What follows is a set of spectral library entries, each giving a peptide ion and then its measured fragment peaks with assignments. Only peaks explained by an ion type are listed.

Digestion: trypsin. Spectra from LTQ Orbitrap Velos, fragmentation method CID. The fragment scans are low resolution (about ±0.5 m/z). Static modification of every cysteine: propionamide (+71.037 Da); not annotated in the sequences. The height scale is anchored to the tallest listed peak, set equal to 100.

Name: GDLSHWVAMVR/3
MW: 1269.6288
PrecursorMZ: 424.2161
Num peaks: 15
173.08 6 b2
274.12 5 y2
286.15 4 b3
366.94 18 y9(3+)
388.16 3 y3-17
389.20 16 b7-18(2+)
398.21 45 b7(2+)
405.22 29 y3
433.76 4 b8(2+)
449.79 9 y7(2+)
476.27 49 y4
477.34 4 y4 isotope
493.33 62 y8(2+)
549.89 100 y9(2+)
795.37 3 b7
Match confidence: confident

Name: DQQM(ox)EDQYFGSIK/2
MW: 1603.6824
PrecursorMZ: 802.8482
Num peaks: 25
404.36 28 y4
519.32 11 b4
551.39 47 y5
552.41 14 y5 isotope
648.23 24 b5
672.55 52 y11-18(2+)
681.59 100 y11(2+)
714.49 34 y6
736.58 13 y12-18(2+)
745.58 10 y12(2+)
763.25 24 b6
842.60 27 y7
843.54 10 y7 isotope
957.65 35 y8
958.65 11 y8 isotope
1036.55 10 b8-18
1054.48 29 b8
1086.61 27 y9
1201.53 23 b9
1233.61 43 y10
1234.62 22 y10 isotope
1345.64 11 b11
1361.80 11 y11
1362.63 10 y11 isotope
1440.65 11 b12-18
Match confidence: confident

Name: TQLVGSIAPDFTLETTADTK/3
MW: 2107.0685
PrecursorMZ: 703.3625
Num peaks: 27
343.19 10 b3
363.22 11 y3
434.26 17 y4
442.26 12 b4
535.38 13 y5
636.28 27 y6
660.98 27 y12-18(2+)
663.51 32 b13-18(2+)
669.97 100 y12(2+)
672.41 10 b13(2+)
681.43 28 b7-18
682.58 13 b7-18 isotope
765.35 52 y7
766.39 13 y7 isotope
770.48 30 b8
771.45 12 b8 isotope
787.57 18 b15(2+)
829.11 30 b16-18(2+)
833.90 17 y16(2+)
864.52 37 b17-18(2+)
878.48 14 y8
883.60 13 y17(2+)
921.99 10 b18-18(2+)
931.18 45 b18(2+)
940.12 19 y18(2+)
979.38 10 y9
981.68 15 b19(2+)
Match confidence: confident